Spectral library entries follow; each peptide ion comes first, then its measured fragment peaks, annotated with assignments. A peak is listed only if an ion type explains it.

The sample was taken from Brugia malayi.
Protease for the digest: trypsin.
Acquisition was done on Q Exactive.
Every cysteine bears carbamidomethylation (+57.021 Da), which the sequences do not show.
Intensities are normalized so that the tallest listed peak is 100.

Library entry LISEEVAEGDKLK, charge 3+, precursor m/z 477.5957
102.055 (23) <imm(E)>
129.102 (62) <y1-H2O>
130.086 (16) <y1-NH3>
143.117 (5) <int. VA-CO>
147.112 (21) <y1>
171.112 (6) <int. VA>
173.091 (5) <int. AE-CO>
183.112 (15) <int. IS-H2O>
189.086 (47) <int. SE-CO>
199.071 (6) <int. SE-H2O>
199.180 (100) <a2>
201.086 (7) <int. AE>
201.122 (16) <int. IS>
211.107 (4) <int. EV-H2O>
217.081 (51) <int. SE>
227.174 (18) <b2>
229.117 (6) <int. EV>
231.096 (4) <int. EE-CO>
241.081 (4) <int. EE-H2O>
244.128 (6) <int. DK>
259.091 (6) <int. EE>
260.195 (6) <y2>
300.154 (4) <int. EVA>
328.112 (6) <int. SEE-H2O>
346.123 (31) <int. SEE>
373.134 (4) <int. AEGD>
388.290 (9) <y3>
414.233 (7) <int. GDKL>
445.191 (5) <int. SEEV>
494.767 (6) <y9++>
503.317 (3) <y4>
560.337 (16) <y5>
602.803 (84) <y11++>
659.344 (12) <y12++>
689.379 (13) <y6>
760.415 (30) <y7>
859.483 (13) <y8>
988.524 (7) <y9>
Estimated probability: 0.99

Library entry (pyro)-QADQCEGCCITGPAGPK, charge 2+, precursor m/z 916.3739
101.072 (22) <imm(Q)>
102.056 (11) <imm(E)>
129.066 (13) <int. AG>
133.044 (26) <imm(C(cam))>
147.114 (15) <y1>
155.082 (38) <a2>
183.077 (31) <b2>
244.093 (48) <int. DQ>
244.166 (32) <y2>
290.082 (19) <int. CE>
298.103 (50) <b3>
301.188 (100) <y3>
315.131 (45) <int. ADQ>
398.168 (18) <a4>
408.152 (13) <b4-H2O>
426.164 (63) <b4>
469.278 (63) <y5>
526.299 (86) <y6>
586.193 (35) <b5>
627.350 (93) <y7>
703.800 (16) <y13++>
740.429 (34) <y8>
772.261 (23) <b7>
825.342 (16) <y15++>
900.460 (44) <y9>
1117.516 (100) <y11>
1406.583 (19) <y13>
Estimated probability: 0.99

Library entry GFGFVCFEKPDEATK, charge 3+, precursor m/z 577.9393
102.055 (3) <imm(E)>
120.080 (100) <imm(F)>
129.102 (15) <y1-H2O>
130.086 (5) <y1-NH3>
133.042 (5) <imm(C(cam))>
147.112 (8) <y1>
177.102 (76) <a2>
185.091 (1) <int. PD-CO>
205.096 (23) <b2>
213.086 (4) <int. PD>
217.081 (1) <int. DE-CO>
230.150 (2) <y2-H2O>
245.076 (1) <int. DE>
248.159 (4) <y2>
260.105 (3) <int. VC>
262.117 (4) <b3>
277.117 (1) <int. FE>
280.110 (7) <int. CF-CO>
304.164 (2) <int. GFV>
308.105 (3) <int. CF>
319.197 (3) <y3>
342.128 (4) <int. PDE>
413.165 (3) <int. PDEA>
430.227 (1) <y4-H2O>
437.147 (2) <int. CFE>
448.237 (3) <y4>
532.763 (1) <y9++>
558.930 (2) <y14+++>
571.933 (5) <prec-H2O+++>
572.268 (6) <prec-H2O+++ isotope>
612.779 (7) <y10++>
660.317 (12) <y6>
662.313 (11) <y11++>
735.846 (4) <y12++>
736.349 (5) <y12++ isotope>
764.357 (48) <y13++>
788.409 (3) <y7>
917.452 (3) <y8>
1064.519 (3) <y9>
1224.546 (2) <y10>
Estimated probability: 0.99

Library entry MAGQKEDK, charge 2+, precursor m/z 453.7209
101.071 (18) <imm(Q)>
101.107 (3) <imm(K)>
104.052 (100) <imm(M)>
129.065 (10) <int. AG>
129.101 (75) <y1-H2O>
130.085 (24) <y1-NH3>
147.112 (25) <y1>
175.089 (71) <a2>
186.086 (9) <int. GQ>
203.083 (30) <b2>
240.132 (22) <int. KE-H2O>
244.127 (3) <y2-H2O>
257.122 (8) <int. AGQ>
258.143 (3) <int. KE>
260.104 (3) <b3>
262.137 (30) <y2>
314.180 (4) <int. GQK>
352.679 (18) <y6++>
373.168 (18) <y3-H2O>
388.197 (29) <y7++>
391.179 (13) <y3>
443.221 (6) <int. GQKE>
444.711 (4) <prec-H2O++>
445.205 (4) <prec-NH3++>
501.262 (4) <y4-H2O>
519.273 (15) <y4>
627.286 (3) <b6-H2O>
630.302 (3) <y5-NH3>
645.298 (9) <b6>
647.328 (3) <y5>
686.339 (7) <y6-H2O>
687.329 (4) <y6-NH3>
704.351 (60) <y6>
757.375 (4) <y7-H2O>
758.365 (3) <y7-NH3>
760.321 (8) <b7>
775.388 (48) <y7>
Estimated probability: 0.99

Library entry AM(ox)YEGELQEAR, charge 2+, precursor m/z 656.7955
102.055 (13) <imm(E)>
112.087 (7) <imm(R-NH3)>
136.076 (35) <imm(Y)>
155.081 (20) <b2-CH4SO>
158.092 (9) <y1-NH3>
175.119 (35) <y1>
187.071 (12) <int. EG>
219.080 (60) <b2>
229.129 (7) <y2-NH3>
242.149 (7) <int. LQ>
246.156 (43) <y2>
258.108 (10) <int. QE>
265.118 (11) <int. YE-CO>
293.113 (20) <int. YE>
316.113 (7) <int. EGE>
318.145 (9) <b3-CH4SO>
375.199 (9) <y3>
382.142 (12) <b3>
503.257 (13) <y4>
511.185 (13) <b4>
616.338 (26) <y5>
624.795 (28) <prec-CH4SO++>
647.789 (6) <prec-H2O++>
745.384 (11) <y6>
802.404 (86) <y7>
913.431 (9) <y8-H2O>
931.448 (55) <y8>
1094.510 (100) <y9>
Estimated probability: 0.99